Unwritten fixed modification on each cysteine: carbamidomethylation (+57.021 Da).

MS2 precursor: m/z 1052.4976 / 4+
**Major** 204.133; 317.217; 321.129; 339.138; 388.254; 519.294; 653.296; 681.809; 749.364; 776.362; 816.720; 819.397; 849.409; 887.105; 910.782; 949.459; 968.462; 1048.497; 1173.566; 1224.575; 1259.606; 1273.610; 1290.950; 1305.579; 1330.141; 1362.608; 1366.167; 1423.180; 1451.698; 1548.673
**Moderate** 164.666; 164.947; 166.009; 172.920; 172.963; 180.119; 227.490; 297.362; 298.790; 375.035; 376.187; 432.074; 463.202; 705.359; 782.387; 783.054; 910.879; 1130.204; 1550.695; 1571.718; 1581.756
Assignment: SNHGTCANQRPIVDAGQRVEAGQVIADGPCTQNGEMALGK - probable
PTMs: only the fixed ones | Calculated mass: 4205.9753 Da | Precursor error: -3.3 ppm | Share of listed intensity explained: 63% | Bonds covered: 14 of 39 | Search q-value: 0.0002 | Protein match: DNA-directed RNA polymerase subunit beta (rpoB, P60281) | Location: 669-708 | Taxon: Mycolicibacterium smegmatis | Neutral mass: 4205.961 Da | Order not shown by the fragments: S1-H3, G4-D14, A15-V24, P29-C30, T31-Q32, G34-E35, G39-K40
Ions assigned: 204.133 -> y2, 317.217 -> y3, 321.129 -> b3-H2O, 339.138 -> b3, 388.254 -> y4, 519.294 -> y5, 653.296 -> y12^2, 681.809 -> y13^2, 705.359 -> y7, 819.397 -> y8, 849.409 -> b24^3, 887.105 -> b25^3, 910.782 -> b26^3, 1048.497 -> y10, 1130.204 -> b32^3, 1273.610 -> b24^2, 1305.579 -> y12, 1330.141 -> b25^2, 1362.608 -> y13, 1423.180 -> b27^2, 1451.698 -> b28^2, 1548.673 -> y15, 1550.695 -> b14, 1571.718 -> b30-NH3^2

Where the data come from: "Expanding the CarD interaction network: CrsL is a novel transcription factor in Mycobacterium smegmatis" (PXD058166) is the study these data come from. The sample was obtained from Mycolicibacterium smegmatis. Sample conditions: material: cells; genotype: CarD-FLAG; treatment: anhydrotetracycline induction; dose: 1 ng/mL anhydrotetracycline; time: stationary phase (24 h); medium: Middlebrook 7H9 with 0.2% glycerol and 0.05% Tween 80; extract: anti-FLAG immunoprecipitation eluate. The proteins underwent trypsin digestion. Fragmentation was carried out by HCD, with Orbitrap Fusion Lumos as the instrument.